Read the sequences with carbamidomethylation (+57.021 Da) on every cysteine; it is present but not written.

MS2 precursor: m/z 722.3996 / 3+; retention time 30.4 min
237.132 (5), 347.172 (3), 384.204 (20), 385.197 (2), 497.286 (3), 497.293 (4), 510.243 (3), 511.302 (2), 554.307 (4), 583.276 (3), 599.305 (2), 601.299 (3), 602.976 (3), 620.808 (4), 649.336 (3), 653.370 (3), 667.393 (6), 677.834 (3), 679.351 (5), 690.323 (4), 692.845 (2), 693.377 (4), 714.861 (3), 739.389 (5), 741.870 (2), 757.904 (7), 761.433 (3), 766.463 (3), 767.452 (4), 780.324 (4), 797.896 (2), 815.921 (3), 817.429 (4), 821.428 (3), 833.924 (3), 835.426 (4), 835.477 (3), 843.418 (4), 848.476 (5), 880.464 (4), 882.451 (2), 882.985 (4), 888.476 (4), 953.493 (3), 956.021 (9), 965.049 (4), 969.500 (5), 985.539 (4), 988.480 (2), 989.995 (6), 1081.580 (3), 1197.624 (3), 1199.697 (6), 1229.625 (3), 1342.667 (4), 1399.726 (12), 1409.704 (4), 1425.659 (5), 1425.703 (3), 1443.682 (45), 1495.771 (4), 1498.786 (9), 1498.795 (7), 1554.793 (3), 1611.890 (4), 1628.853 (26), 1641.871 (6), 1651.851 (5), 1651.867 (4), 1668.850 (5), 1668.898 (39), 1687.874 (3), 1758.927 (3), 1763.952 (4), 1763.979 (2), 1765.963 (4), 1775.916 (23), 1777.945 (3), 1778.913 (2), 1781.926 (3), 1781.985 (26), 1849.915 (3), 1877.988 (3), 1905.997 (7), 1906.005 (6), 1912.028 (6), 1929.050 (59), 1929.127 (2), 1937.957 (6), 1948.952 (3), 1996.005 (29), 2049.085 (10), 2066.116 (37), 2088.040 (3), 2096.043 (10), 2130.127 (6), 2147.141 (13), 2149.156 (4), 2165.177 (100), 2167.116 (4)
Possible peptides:
1) VHFIGLVSNGGVHSHINHLK (confidence 0.99)
Formula: C98H153N31O25
Monoisotopic mass: 2164.1654 Da
Mass error: +5.3 ppm
Intensity explained: 50%
Cleavages seen: 13 of 19
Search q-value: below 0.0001
From protein: 2,3-bisphosphoglycerate-independent phosphoglycerate mutase (gpmI, A0A3M7TFB7)
Protein positions: 110-129
Protein's organism: Chryseobacterium nematophagum
Precursor neutral mass: 2164.177 Da
Peak assignments:
511.30: y4
761.43: y6 +HI
848.48: y7 +S
985.54: y8 +H
1399.73: y13
1498.79: y14 +V
1611.89: y15 +L
1668.90: y16 +G
1781.99: y17 +I
1929.05: y18 +F
2066.12: y19 +H
237.13: b2 +VH
384.20: b3 +F
497.29: b4 +I
554.31: b5 +G
667.39: b6 +L
766.46: b7 +V
1081.58: b11
1906.00: b18
953.49: b18^2+
1651.87: y16-NH3
1763.98: y17-H2O
882.99: y17-NH3^2+
1912.03: y18-NH3
956.02: y18-H2O^2+
2049.09: y19-NH3
835.48: b8-H2O
1877.99: a18
2165.18: precursor

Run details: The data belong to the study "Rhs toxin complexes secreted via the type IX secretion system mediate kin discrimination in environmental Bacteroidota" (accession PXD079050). Organism of origin: Chryseobacterium nematophagum. Sample conditions: material: culture supernatant (secreted proteins); genotype: wild type; time: overnight culture; extract: TCA precipitation. Enzyme: trypsin. Source instrument: timsTOF HT.